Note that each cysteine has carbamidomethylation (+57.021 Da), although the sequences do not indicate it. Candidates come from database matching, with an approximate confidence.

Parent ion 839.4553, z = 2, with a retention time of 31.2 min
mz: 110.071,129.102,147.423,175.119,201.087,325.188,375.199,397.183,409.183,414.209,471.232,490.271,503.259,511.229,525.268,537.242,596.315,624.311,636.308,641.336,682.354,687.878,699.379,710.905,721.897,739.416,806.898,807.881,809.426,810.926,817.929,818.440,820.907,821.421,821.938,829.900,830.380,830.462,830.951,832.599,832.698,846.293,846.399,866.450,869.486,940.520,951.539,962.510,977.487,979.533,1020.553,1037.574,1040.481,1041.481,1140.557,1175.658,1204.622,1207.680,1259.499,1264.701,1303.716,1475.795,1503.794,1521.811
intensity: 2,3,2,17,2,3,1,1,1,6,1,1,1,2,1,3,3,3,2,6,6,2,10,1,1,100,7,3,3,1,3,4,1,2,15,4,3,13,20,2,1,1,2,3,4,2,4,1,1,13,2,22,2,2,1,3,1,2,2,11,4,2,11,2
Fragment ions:
- 175.12: y1 +R
- 375.20: y3 +AE
- 503.26: y4 +Q
- 699.38: y6 +PV
- 869.49: y8 +GL
- 940.52: y9 +A
- 1037.57: y10 +P
- 1207.68: y12 +GL
- 1264.70: y13 +G
- 710.91: y14^2+ +R
- 739.42: y15^2+ +G
- 201.09: b2 +AE
- 414.21: b4 +GR
- 471.23: b5 +G
- 641.34: b7 +GL
- 809.43: b9 +PA
- 866.45: b10 +G
- 979.53: b11 +L
- 490.27: b11^2+
- 1175.66: b13 +PV
- 1303.72: b14 +Q
- 687.88: b15^2+ +A
- 1503.79: b16 +E
- 682.35: y6-17
- 1020.55: y10-17
- 397.18: b4-17
- 511.23: b6-17
- 624.31: b7-17
- 962.51: b11-17
- 951.54: a11
- 1475.80: a16
- 325.19: int(PVQ)
- 525.27: int(PVQAE)
Candidate peptides:
#1 AEGRGGLPAGLPVQAER: high
Modifications: none; Chemical formula: C71H120N24O23; Bonds covered: 13 of 16; Stretches of unproven order: A1-E2, G6-L7, P12-V13

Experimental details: Recorded for this sample: run type: standard. Fragmented using HCD. The sample consists of synthetic peptides.